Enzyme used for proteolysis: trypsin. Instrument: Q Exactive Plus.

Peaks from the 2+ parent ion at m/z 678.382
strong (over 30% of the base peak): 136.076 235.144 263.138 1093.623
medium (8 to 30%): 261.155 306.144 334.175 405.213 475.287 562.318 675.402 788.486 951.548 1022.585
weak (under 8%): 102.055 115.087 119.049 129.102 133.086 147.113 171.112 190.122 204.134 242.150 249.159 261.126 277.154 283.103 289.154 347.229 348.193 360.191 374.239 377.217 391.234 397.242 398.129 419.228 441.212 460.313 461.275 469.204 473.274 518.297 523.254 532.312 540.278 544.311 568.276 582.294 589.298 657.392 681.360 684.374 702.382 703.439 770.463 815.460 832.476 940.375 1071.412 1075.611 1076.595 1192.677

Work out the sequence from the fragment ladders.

Charge 2+ and m/z 678.382 put the neutral mass of the precursor at 1354.749 Da.

y ions in order from the C-terminus, measured from water plus a proton (19.018):
y1 147.113: +128.095 = K
y2 204.134: +57.021 = G
y3 261.155: +57.021 = G
y4 374.239: +113.084 = L/I
y5 475.287: +101.048 = T
y6 562.318: +87.031 = S
y7 675.402: +113.084 = L/I
y8 788.486: +113.084 = L/I
y9 951.548: +163.062 = Y
y10 1022.585: +71.037 = A
y11 1093.623: +71.038 = A
Gap between the last y ion and the whole peptide (MH+): 262.13 = possibly V + Y (order not shown)

b ladder from the N-terminus, baseline proton = 1.007:
b2 263.138: +262.131 = possibly V + Y (order not shown)
b3 334.175: +71.037 = A
b4 405.213: +71.038 = A
b5 568.276: +163.063 = Y
b6 681.360: +113.084 = L/I

So far the sequence reads (262.131 Da)AAYLLSTLGGK, with masses in place of the unread parts. Any L could be I.

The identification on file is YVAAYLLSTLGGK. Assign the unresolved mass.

262.131 = YV (calculated 262.132)
Whole peptide: calculated 1354.750 Da, measured 1354.749.

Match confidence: firm, 99%
Peak annotations:
y(1)-H2O: 129.102
imm(Y): 136.076
y(1): 147.113
int VA: 171.112
y(2): 204.134
a(2): 235.144
int VAA: 242.150
int YL-CO: 249.159
y(3): 261.155
b(2): 263.138
int YL: 277.154
int AAY: 306.144
b(3): 334.175
int AYL: 348.193
y(4): 374.239
a(4): 377.217
b(4): 405.213
int AAYL: 419.228
int AYLL: 461.275
y(5): 475.287
a(5): 540.278
y(6)-H2O: 544.311
y(6): 562.318
b(5): 568.276
y(7)-H2O: 657.392
y(7): 675.402
b(6): 681.360
y(8): 788.486
y(9): 951.548
y(10): 1022.585
y(11)-H2O: 1075.611
y(11)-NH3: 1076.595
y(11): 1093.623